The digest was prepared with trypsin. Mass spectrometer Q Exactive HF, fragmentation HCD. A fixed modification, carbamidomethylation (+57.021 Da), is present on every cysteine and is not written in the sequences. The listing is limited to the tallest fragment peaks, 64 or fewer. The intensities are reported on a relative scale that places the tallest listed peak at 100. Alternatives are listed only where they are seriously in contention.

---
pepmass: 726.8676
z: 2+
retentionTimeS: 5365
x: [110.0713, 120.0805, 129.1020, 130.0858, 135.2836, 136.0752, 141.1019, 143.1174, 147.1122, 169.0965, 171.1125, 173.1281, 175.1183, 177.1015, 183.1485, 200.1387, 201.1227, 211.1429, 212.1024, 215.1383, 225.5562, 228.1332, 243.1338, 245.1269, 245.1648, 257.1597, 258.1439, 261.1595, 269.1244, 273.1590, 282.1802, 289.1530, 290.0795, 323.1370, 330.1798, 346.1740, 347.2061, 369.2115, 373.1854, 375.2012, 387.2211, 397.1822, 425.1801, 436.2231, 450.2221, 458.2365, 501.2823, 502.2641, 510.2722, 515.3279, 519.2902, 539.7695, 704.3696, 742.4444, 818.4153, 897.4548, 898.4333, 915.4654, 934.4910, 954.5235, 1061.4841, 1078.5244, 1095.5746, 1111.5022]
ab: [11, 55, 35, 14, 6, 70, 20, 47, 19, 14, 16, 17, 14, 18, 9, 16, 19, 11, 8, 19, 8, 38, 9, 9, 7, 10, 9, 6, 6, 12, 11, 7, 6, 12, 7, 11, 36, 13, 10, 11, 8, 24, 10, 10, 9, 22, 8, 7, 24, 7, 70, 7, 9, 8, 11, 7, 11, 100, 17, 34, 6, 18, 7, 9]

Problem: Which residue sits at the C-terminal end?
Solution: Lysine, i.e. K.

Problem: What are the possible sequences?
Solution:
- GLGFYPNGQPFQK - 0.99

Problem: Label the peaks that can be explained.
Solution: 915.4654: y8, 519.2902: y4, 136.0752: Y immonium, 120.0805: F immonium, 143.1174: a2, 228.1332: b3, 347.2061: a4, 129.1020: y1-H2O, 397.1822: int. PNGQ, 458.2365: y8++, 147.1122: y1, 1078.5244: y9, 200.1387: a3, 171.1125: b2, 130.0858: y1-NH3, 818.4153: y7, 898.4333: y8-NH3, 375.2012: b4, 373.1854: int. QPF, 257.1597: y2-H2O, 258.1439: y2-NH3, 245.1269: int. PF, 704.3696: y6, 501.2823: y4-H2O, 212.1024: int. PN, 539.7695: y9++, 502.2641: y4-NH3, 269.1244: int. PNG

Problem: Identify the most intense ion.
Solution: The signal at m/z 915.4654 corresponds to y8, namely the last 8 residues (PNGQPFQK), charge 1+.